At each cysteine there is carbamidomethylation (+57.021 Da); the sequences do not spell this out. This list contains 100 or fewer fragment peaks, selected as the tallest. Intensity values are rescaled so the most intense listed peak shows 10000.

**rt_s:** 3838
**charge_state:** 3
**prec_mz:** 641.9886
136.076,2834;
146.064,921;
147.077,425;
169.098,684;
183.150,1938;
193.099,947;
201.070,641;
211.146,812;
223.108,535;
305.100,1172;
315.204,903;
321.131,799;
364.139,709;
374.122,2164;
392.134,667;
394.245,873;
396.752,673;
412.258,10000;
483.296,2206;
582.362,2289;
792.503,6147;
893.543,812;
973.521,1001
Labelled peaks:
136.076,immonium Y
146.064,a_1+
169.098,int(AP)
183.150,int(PI-CO)
211.146,int(PI)
305.100,b_2+
315.204,y_3+
364.139,a_3+
374.122,b_3-H2O+
392.134,b_3+
394.245,y_4-H2O+
396.752,y_8++
412.258,y_4+
483.296,y_5+
582.362,y_6+
792.503,y_8+
893.543,y_9+
ID: (+42.01)-MMSYGYQQTPIVAPPAK
Match probability: 0.99
PTMs: acetylation on the N-terminus
Chemical formula: C87H134N20O25S2
Calculated mass: 1922.9270 Da
Precursor error: +8.8 ppm
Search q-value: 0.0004
Protein: Penta-EF hand domain-containing protein 1 (pefA, Q95YL5)
Residues: 1-17
Observed mass: 1922.944 Da
Residues the ladder does not order: M1-M2, Y4-Q8, P10-I11, P15-K17

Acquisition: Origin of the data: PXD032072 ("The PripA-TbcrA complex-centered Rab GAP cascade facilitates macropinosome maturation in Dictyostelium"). Taxonomy: Dictyostelium discoideum. Enzymatic digestion was performed using trypsin. Data were collected with HCD fragmentation on Q Exactive.